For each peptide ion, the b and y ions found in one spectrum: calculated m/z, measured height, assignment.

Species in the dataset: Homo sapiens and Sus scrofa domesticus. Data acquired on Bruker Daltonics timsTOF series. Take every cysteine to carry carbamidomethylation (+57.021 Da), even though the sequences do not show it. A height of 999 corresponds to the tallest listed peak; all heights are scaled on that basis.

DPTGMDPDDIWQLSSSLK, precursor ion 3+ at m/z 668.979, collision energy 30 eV
314.135 431 b3
371.156 144 b4
434.261 438 y4
474.761 746 y8++
502.197 479 b5
521.293 999 y5
531.303 862 y9++
617.224 164 b6
634.377 602 y6
714.276 404 b7
762.436 301 y7
829.303 315 b8
896.925 349 y16++
944.330 178 b9
948.515 123 y8
1057.414 280 b10
1243.494 376 b11

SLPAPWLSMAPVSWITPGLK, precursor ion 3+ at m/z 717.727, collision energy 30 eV
466.266 675 b5
515.319 786 y5
549.321 999 y10++
628.403 592 y6
652.345 500 b6
765.429 638 b7
814.482 444 y7
901.514 462 y8
976.029 971 y18++
1097.635 435 y10

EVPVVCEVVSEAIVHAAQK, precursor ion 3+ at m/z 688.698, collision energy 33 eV
417.246 613 y4
425.239 594 b4
554.305 643 y5
576.822 722 y11++
653.373 495 y6
684.339 435 b6
690.878 831 y13++
766.457 603 y7
820.427 89 y15++
837.494 653 y8
918.488 999 y17++
966.537 99 y9
1053.569 504 y10
1152.637 366 y11

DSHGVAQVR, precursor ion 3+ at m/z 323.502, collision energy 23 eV
274.187 636 y2
340.125 899 b3
383.720 981 y7++
397.147 999 b4
402.246 781 y3
473.283 736 y4
496.215 581 b5
567.252 699 b6
572.352 427 y5
629.373 618 y6

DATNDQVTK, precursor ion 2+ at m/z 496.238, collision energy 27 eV
248.160 542 y2
347.229 535 y3
475.287 407 y4
590.314 763 y5
704.357 792 y6
805.405 999 y7